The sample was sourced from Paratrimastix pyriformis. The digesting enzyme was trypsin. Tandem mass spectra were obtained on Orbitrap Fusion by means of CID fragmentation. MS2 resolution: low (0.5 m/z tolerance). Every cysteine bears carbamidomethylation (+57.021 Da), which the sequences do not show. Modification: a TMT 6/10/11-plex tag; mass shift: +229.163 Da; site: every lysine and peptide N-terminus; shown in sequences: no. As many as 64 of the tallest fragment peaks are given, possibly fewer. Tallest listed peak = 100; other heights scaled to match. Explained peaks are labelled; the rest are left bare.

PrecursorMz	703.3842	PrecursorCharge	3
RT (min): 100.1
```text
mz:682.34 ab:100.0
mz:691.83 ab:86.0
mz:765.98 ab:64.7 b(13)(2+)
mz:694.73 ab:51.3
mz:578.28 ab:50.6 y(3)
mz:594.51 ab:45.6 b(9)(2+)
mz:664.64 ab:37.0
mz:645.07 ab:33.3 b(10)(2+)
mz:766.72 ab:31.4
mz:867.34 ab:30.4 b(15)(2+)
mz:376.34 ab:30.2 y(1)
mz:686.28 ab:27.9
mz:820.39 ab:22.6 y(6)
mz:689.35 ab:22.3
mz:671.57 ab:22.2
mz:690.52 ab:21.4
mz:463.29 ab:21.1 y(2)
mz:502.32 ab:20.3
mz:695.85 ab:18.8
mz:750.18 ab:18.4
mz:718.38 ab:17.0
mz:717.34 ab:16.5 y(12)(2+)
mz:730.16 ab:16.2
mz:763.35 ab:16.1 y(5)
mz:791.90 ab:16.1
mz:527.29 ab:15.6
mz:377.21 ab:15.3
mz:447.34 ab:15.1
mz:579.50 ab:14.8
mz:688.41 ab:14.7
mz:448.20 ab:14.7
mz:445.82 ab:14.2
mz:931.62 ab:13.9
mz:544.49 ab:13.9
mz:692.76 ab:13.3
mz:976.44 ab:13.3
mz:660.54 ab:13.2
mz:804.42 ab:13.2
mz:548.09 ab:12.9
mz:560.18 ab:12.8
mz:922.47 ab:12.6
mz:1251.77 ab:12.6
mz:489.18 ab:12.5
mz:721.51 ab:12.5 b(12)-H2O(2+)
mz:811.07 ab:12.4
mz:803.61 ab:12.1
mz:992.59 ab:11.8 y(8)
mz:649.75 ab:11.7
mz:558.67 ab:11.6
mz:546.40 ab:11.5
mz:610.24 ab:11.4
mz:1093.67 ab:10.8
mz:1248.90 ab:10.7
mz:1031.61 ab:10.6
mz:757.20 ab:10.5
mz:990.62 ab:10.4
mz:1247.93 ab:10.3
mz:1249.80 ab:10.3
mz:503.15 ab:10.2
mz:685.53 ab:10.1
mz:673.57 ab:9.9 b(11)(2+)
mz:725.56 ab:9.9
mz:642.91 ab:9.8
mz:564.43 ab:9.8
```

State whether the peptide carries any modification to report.
No, none.

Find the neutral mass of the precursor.
It is 2107.131 Da, since (m/z − 1.00728) × 3 gives that value.

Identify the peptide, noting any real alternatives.
1) FSPNSQLLATGNADSK (99%)

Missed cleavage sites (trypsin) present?
No, none.